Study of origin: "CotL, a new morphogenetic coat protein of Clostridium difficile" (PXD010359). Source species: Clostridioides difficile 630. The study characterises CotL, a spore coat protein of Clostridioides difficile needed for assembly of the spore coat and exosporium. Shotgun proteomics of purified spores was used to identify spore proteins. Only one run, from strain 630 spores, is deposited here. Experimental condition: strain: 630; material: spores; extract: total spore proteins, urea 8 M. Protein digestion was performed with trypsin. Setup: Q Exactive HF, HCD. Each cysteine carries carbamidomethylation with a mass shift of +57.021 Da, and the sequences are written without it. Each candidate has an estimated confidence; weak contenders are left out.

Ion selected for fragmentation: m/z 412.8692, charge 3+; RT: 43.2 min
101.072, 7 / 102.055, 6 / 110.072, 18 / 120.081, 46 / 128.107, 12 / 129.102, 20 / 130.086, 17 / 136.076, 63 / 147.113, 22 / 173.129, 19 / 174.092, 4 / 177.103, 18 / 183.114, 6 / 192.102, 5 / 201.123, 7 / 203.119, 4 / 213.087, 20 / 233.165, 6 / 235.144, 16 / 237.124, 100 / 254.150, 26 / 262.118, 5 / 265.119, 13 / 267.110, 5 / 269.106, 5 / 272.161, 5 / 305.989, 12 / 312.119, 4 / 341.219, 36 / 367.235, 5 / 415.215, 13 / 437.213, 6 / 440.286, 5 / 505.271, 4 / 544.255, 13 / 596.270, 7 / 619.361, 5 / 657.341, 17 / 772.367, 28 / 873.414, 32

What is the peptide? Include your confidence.
TYVTDIEHMK 99%

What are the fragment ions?
147.113 is y1; 415.215 is y3; 544.255 is y4; 657.341 is y5; 772.367 is y6; 873.414 is y7; 437.213 is y7^2+; 265.119 is b2; 129.102 is y1-H2O; 130.086 is y1-NH3; 237.124 is a2; 173.129 is internal-VT-CO; 183.114 is internal-VT-H2O; 201.123 is internal-VT; 267.110 is internal-EH; 269.106 is internal-HM; 102.055 is E immonium; 110.072 is H immonium; 136.076 is Y immonium

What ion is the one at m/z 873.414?
Identity of m/z 873.414: y7 - the last 7 residues (TDIEHMK), charge 1+.

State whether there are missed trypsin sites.
Missed cleavages: none.